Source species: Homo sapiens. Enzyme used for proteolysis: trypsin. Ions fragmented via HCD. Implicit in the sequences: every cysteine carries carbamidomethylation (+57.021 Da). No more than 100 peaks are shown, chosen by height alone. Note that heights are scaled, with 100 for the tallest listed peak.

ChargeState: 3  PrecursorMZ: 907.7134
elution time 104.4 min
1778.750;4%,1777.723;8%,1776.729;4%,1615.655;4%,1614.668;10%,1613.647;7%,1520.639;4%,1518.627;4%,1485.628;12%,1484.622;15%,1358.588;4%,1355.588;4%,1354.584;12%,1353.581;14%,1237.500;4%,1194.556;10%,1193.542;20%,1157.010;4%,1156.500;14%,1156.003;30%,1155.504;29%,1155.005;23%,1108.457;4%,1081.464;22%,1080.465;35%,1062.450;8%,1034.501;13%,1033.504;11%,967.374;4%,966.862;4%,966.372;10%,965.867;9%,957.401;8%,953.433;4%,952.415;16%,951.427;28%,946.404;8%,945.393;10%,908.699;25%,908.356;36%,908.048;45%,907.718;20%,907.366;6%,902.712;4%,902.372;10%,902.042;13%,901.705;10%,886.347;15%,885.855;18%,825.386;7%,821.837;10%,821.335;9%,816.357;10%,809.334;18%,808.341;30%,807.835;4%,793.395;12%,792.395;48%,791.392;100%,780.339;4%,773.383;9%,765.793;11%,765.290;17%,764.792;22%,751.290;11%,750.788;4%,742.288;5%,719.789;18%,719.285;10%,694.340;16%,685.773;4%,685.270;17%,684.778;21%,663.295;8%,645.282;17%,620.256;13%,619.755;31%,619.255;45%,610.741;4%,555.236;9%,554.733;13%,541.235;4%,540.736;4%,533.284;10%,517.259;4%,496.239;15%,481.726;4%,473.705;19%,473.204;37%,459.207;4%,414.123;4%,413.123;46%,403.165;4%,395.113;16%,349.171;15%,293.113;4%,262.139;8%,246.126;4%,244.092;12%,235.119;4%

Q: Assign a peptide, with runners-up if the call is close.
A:
* CDHPAGGIHYEMCIECPPTFSDK 99%

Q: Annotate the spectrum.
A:
  791.392 y7
  792.395 y7 iso1
  413.123 b3
  619.255 b11++
  473.204 b9++
  1080.465 y9
  619.755 b11++ iso1
  1156.003 y20++ iso2
  808.341 b8
  1155.504 y20++ iso1
  951.427 y8
  1155.005 y20++
  764.792 b13++
  1081.464 y9 iso1
  684.778 b12++
  1193.542 y10
  473.705 b9++ iso1
  885.855 b15++
  645.282 int(PPTFSD)
  765.290 b13++ iso1
  395.113 b3-H2O
  694.340 y6
  496.239 y4
  349.171 y3
  1484.622 y12
  1353.581 y11
  1156.500 y20++ iso3
  902.042 parent-H2O+++ iso1
  554.733 b10++
  620.256 b11++ iso2
  1354.584 y11 iso1
  1485.628 y12 iso1
  793.395 y7 iso2
  765.793 b13++ iso2
  821.837 b14++ iso1
  966.372 b16++ iso1
  533.284 int(PAGGIH)
  1194.556 y10 iso1
  901.705 parent-H2O+++
  945.393 b9
  902.372 parent-H2O+++ iso2
  965.867 b16++
  821.335 b14++
  555.236 b10++ iso1
  773.383 y7-H2O
  957.401 y15++
  262.139 y2
  946.404 b9 iso1
  1062.450 y9-H2O
  1613.647 y13
  414.123 b3 iso1
  293.113 int(YE)
  902.712 parent-H2O+++ iso3
  1237.500 b11
  403.165 int(CIE)
  541.235 y9++ iso1
  1355.588 y11 iso2
  235.119 int(HP)
  780.339 a8
  1776.729 y14
  1108.457 b10
  540.736 y9++

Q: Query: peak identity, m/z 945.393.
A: The signal at m/z 945.393 corresponds to b9, namely the first 9 residues (CDHPAGGIH), charge 1+.